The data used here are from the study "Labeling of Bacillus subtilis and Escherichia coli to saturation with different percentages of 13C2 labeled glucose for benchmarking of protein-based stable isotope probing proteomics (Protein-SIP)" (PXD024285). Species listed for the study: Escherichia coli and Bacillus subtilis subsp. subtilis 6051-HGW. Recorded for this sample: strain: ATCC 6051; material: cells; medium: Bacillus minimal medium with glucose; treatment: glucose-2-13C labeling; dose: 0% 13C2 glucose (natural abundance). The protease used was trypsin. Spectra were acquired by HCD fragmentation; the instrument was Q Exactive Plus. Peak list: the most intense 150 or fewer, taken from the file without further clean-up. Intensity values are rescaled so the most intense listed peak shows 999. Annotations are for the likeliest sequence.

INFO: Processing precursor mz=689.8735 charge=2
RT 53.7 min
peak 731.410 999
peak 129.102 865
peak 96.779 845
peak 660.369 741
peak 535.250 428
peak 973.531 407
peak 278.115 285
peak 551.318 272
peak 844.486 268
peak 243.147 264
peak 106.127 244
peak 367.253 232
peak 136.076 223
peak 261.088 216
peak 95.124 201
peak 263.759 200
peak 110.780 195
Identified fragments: 660.369 y6, 731.410 y7, 844.486 y8, 973.531 y9, 551.318 y10^2, 278.115 b2, 535.250 b4, 129.102 y1-18, 261.088 b2-17, 243.147 internal NK, 136.076 Imm-Y
First choice: YNKEIAPALMTK [fairly high, 90%]
Modified residues: none
Formula: C62H103N15O18S
Matched intensity: 72%
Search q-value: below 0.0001
Observed mass: 1377.732 Da